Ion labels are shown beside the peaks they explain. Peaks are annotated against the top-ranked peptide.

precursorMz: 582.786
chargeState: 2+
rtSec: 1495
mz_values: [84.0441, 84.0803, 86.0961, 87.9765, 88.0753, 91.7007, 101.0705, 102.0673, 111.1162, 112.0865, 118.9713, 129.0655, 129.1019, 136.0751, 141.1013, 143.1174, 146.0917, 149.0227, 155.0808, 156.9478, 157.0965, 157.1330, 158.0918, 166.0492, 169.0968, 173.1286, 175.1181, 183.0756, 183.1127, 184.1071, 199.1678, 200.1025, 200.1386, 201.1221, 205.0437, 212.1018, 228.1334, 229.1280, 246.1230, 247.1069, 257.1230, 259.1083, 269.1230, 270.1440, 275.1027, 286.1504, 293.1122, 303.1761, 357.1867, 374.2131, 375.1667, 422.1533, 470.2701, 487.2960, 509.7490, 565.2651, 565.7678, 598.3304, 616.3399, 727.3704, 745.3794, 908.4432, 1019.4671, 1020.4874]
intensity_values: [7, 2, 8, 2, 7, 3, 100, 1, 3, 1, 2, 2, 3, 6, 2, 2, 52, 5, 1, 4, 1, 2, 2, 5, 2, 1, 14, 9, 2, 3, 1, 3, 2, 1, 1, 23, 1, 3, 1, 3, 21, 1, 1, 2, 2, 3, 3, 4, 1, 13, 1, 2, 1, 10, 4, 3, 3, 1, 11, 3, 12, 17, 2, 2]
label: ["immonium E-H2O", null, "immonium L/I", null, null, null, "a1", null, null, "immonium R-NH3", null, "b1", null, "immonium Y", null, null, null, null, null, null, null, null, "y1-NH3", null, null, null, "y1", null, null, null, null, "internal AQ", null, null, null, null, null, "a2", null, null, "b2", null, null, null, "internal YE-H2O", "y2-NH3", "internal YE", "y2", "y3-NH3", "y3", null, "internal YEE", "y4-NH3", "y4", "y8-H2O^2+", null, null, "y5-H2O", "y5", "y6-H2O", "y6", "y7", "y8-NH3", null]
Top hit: [+57.0215]-AQYEEIAQR
Match probability: 90%
Other candidates: none in contention
Modifications: carbamidomethylation on the N-terminus
Chemical formula: C49H77N15O18
Share of listed intensity explained: 61%
Bond coverage: 8 of 8

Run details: The peptides come from proteins digested with trypsin. Fragmented using HCD.